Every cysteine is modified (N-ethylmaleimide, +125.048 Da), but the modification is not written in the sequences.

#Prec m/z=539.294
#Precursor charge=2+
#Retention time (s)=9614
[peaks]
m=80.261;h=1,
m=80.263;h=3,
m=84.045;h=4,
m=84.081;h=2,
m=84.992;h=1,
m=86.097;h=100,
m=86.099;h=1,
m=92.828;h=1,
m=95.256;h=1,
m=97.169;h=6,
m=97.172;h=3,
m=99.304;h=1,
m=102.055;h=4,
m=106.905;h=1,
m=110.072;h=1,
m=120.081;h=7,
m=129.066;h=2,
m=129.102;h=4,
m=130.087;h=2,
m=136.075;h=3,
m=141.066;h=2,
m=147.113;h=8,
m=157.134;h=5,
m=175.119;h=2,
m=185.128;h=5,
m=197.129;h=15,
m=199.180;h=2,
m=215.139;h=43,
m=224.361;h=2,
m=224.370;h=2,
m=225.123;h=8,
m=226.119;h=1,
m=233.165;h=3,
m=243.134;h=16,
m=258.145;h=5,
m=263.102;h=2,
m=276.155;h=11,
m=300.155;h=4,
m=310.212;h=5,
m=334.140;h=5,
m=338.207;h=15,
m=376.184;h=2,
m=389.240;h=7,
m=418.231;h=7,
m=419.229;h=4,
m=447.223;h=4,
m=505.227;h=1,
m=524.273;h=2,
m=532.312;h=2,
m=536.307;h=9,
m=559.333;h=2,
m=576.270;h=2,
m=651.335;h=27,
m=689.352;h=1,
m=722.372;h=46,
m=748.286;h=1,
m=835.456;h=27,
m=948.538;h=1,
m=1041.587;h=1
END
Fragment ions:
ion	m/z
y1 +K	147.113
y2 +E	276.155
y3 +I	389.240
y4 +F	536.307
y5 +D	651.335
y6 +A	722.372
y7 +L	835.456
y7++	418.231
y8 +L	948.538
b2 +EL	243.134
b6	689.352
y1-H2O	129.102
y1-NH3	130.087
y2-H2O	258.145
b2-H2O	225.123
b3-H2O	338.207
b5-H2O	524.273
a1	102.055
a2	215.139
internal-LA-CO	157.134
internal-LA	185.128
internal-DF	263.102
internal-LAD	300.155
internal-ADF	334.140
internal-DFI	376.184
internal-LADF	447.223
internal-DFIE	505.227
imm. E-H2O	84.045
imm. K-NH3	84.081
imm. L/I	86.097
imm. F	120.081
What it could be:
- ELLADFIEK, 99%
Chemical formula: C50H80N10O16
Calculated mass: 1076.5754 Da
Intensity explained: 84%
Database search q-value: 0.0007
Observed mass: 1076.573 Da

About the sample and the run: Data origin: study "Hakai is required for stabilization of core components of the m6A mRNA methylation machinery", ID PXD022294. The analysed material came from Drosophila melanogaster. Experimental condition: strain: S2R+; material: cells; genotype: control knockdown (lacZ dsRNA). The protease used was trypsin. Acquisition details: instrument Q Exactive Plus, fragmentation HCD.